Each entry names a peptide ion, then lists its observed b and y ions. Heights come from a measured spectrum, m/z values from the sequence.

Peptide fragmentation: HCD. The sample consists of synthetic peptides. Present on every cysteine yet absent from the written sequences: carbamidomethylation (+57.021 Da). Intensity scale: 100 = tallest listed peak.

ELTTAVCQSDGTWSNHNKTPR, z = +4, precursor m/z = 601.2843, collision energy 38
-----
- 175.119 / 96 y1
- 243.134 / 28 b2
- 272.172 / 91 y2
- 373.219 / 54 y3
- 376.712 / 26 y6++
- 433.733 / 12 y7++
- 445.229 / 10 b4
- 477.249 / 54 y8++
- 501.314 / 31 y4
- 516.266 / 25 b5
- 570.289 / 63 y9++
- 615.357 / 72 y5
- 620.813 / 24 y10++
- 649.323 / 100 y11++
- 706.837 / 65 y12++
- 750.353 / 63 y13++
- 752.416 / 35 y6
- 814.382 / 15 y14++
- 866.459 / 43 y7
- 894.386 / 25 b16++
- 953.491 / 78 y8
- 1015.455 / 10 b18++
- 1139.570 / 28 y9
- 1297.640 / 13 y11
-----

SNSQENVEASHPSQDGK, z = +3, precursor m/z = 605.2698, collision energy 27
-----
- 147.113 / 1 y1
- 202.082 / 63 b2
- 204.134 / 24 y2
- 289.114 / 22 b3
- 316.156 / 2 y6++
- 319.161 / 3 y3
- 384.685 / 3 y7++
- 417.173 / 3 b4
- 428.201 / 4 y8++
- 463.720 / 12 y9++
- 528.241 / 28 y10++
- 534.252 / 2 y5
- 546.215 / 3 b5
- 577.775 / 22 y11++
- 631.305 / 38 y6
- 634.797 / 52 y12++
- 699.318 / 85 y13++
- 759.327 / 2 b7
- 763.348 / 27 y14++
- 768.363 / 7 y7
- 805.838 / 1 b15++
- 806.864 / 100 y15++
- 855.396 / 8 y8
- 863.885 / 2 y16++
- 926.433 / 8 y9
- 1055.475 / 10 y10
- 1154.544 / 2 y11
- 1268.587 / 2 y12
-----

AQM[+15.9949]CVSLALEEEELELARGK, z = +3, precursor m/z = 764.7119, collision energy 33
-----
- 147.113 / 20 y1
- 200.103 / 100 b2
- 204.134 / 8 y2
- 347.138 / 50 b3
- 360.235 / 11 y3
- 431.272 / 39 y4
- 544.357 / 58 y5
- 587.309 / 8 y10++
- 673.399 / 87 y6
- 708.372 / 35 y12++
- 743.891 / 29 y13++
- 786.483 / 73 y7
- 800.433 / 10 y14++
- 843.949 / 88 y15++
- 877.391 / 10 b8
- 893.483 / 29 y16++
- 915.526 / 63 y8
- 973.499 / 41 y17++
- 1044.568 / 70 y9
- 1047.016 / 54 y18++
- 1173.611 / 73 y10
- 1302.654 / 69 y11
- 1415.738 / 41 y12
- 1486.775 / 35 y13
- 1686.891 / 7 y15
-----

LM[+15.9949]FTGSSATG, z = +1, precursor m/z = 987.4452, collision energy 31
-----
- 261.127 / 100 b2
- 408.195 / 40 b3
- 479.210 / 11 y6
- 509.243 / 31 b4
- 566.264 / 15 b5
- 580.257 / 23 y7
- 653.296 / 18 b6
- 727.326 / 23 y8
-----

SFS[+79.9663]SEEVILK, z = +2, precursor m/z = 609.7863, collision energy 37
-----
- 147.113 / 94 y1
- 235.108 / 56 b2
- 260.197 / 100 y2
- 373.281 / 63 y3
- 402.106 / 5 b3
- 472.349 / 39 y4
- 601.392 / 41 y5
- 730.435 / 32 y6
- 817.467 / 32 y7
- 984.465 / 17 y8
-----

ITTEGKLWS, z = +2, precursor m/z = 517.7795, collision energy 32
-----
- 106.050 / 24 y1
- 215.139 / 100 b2
- 292.129 / 24 y2
- 405.213 / 5 y3
- 410.714 / 10 y7++
- 445.229 / 5 b4
- 533.308 / 11 y4
- 590.330 / 85 y5
- 630.346 / 61 b6
- 719.372 / 54 y6
- 743.430 / 21 b7
- 820.420 / 96 y7
- 921.468 / 56 y8
-----

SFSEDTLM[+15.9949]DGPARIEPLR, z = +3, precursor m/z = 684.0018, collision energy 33
-----
- 175.119 / 11 y1
- 235.108 / 22 b2
- 322.140 / 5 b3
- 385.256 / 14 y3
- 476.290 / 3 y8++
- 504.801 / 100 y9++
- 514.298 / 3 y4
- 562.315 / 7 y10++
- 627.382 / 2 y5
- 635.832 / 11 y11++
- 692.374 / 10 y12++
- 742.898 / 18 y13++
- 800.412 / 18 y14++
- 864.933 / 8 y15++
- 908.449 / 41 y16++
- 1008.595 / 3 y9
-----

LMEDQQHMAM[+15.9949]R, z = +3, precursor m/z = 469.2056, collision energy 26
-----
- 175.119 / 4 y1
- 245.132 / 13 b2
- 393.191 / 9 y3
- 459.208 / 6 y7++
- 516.721 / 23 y8++
- 524.232 / 10 y4
- 581.242 / 100 y9++
- 646.763 / 89 y10++
- 661.291 / 15 y5
- 789.349 / 5 y6
- 1032.435 / 2 y8
-----

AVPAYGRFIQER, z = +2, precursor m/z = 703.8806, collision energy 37
-----
- 171.113 / 12 b2
- 175.119 / 57 y1
- 268.166 / 5 b3
- 304.162 / 7 y2
- 339.203 / 2 b4
- 432.220 / 7 y3
- 453.251 / 6 y7++
- 534.783 / 4 y8++
- 545.304 / 11 y4
- 570.301 / 2 y9++
- 618.828 / 100 y10++
- 668.362 / 8 y11++
- 692.373 / 21 y5
- 715.389 / 3 b7
- 862.457 / 1 b8
- 905.495 / 5 y7
- 975.541 / 1 b9
- 1068.558 / 1 y8
- 1103.600 / 3 b10
- 1139.596 / 2 y9
- 1232.642 / 12 b11
- 1236.648 / 10 y10
-----